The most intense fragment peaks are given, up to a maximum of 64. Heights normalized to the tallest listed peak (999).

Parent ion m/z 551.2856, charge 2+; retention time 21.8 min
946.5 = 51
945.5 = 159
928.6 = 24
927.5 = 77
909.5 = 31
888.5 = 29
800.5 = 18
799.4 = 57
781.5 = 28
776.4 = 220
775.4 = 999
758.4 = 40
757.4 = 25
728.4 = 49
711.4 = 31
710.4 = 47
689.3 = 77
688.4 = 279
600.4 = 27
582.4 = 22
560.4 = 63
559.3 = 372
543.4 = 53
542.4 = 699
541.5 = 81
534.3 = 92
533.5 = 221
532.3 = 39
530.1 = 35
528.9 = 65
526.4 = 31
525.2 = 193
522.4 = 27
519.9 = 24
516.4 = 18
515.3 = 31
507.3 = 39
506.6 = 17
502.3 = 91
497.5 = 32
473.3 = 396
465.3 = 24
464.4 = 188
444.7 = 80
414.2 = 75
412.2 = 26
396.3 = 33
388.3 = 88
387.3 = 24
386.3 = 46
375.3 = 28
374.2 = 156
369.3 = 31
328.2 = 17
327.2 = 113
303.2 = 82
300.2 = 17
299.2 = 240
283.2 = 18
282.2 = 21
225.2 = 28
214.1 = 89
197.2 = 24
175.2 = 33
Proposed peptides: {"GVGLSEGQAQR": 0.99}
Modified residues: none
Chemical formula: C44H76N16O17
Precursor mass error: -0.7 ppm
Matched intensity: 82%
Bond coverage: 9 of 10
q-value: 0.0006
From protein: ABC-type multidrug transport system, ATPase and permease component (SAMN02745229_01612, A0A1M5YNG8)
Location: 481-491
Stretches of unproven order: G1-V2
Ions assigned: {"175.2": "y1", "303.2": "y2", "374.2": "y3", "502.3": "y4", "559.3": "y5", "688.4": "y6", "775.4": "y7", "388.3": "y7^2", "888.5": "y8", "444.7": "y8^2", "945.5": "y9", "473.3": "y9^2", "214.1": "b3", "327.2": "b4", "414.2": "b5", "600.4": "b7", "728.4": "b8", "799.4": "b9", "757.4": "y7-H2O", "758.4": "y7-NH3", "464.4": "y9-H2O^2", "396.3": "b5-H2O", "525.2": "b6-H2O", "582.4": "b7-H2O", "710.4": "b8-H2O", "909.5": "b10-H2O", "299.2": "a4", "386.3": "a5", "515.3": "a6", "542.4": "precursor-H2O^2", "375.3": "y3 13C", "526.4": "b6-H2O 13C", "560.4": "y5 13C", "689.3": "y6 13C", "776.4": "y7 13C", "800.5": "b9 13C", "946.5": "y9 13C"}

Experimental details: Experimental condition: medium: YCFA medium. Proteolytic enzyme: trypsin. Acquired with CID fragmentation. Fragment tolerance: 0.5 m/z.